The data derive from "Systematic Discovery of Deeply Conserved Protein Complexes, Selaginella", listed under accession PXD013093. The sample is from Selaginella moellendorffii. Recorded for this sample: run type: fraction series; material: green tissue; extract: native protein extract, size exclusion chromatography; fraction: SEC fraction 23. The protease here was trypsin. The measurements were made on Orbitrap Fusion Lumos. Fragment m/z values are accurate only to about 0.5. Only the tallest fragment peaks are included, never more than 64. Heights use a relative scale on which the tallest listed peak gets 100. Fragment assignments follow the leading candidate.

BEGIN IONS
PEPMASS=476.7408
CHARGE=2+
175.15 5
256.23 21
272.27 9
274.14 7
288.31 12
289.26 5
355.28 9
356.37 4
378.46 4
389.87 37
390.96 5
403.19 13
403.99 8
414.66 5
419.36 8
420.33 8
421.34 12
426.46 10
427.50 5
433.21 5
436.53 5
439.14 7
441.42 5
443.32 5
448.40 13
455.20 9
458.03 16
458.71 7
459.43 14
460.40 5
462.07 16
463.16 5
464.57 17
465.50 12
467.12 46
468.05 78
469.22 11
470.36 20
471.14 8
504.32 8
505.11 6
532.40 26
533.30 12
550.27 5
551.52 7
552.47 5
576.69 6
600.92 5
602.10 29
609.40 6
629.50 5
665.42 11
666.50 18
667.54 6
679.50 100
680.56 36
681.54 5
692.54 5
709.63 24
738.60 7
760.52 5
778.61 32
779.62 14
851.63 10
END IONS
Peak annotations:
- b3-H2O+, 256.23
- b3+, 274.14
- y2+, 288.31
- y6++, 389.87
- b4+, 421.34
- p-H2O++, 468.05
- y4+, 532.40
- y4+ isotope, 533.30
- b5+, 550.27
- b6+, 665.42
- y5+, 679.50
- y5+ isotope, 680.56
- y6+, 778.61
- y6+ isotope, 779.62
ID: SSVFEDIR [secure, 99%]
Modified residues: none | Calculated mass: 951.4662 Da | Matched intensity: 46% | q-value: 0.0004 | Measured neutral mass: 951.467 Da | Order not shown by the fragments: I7-R8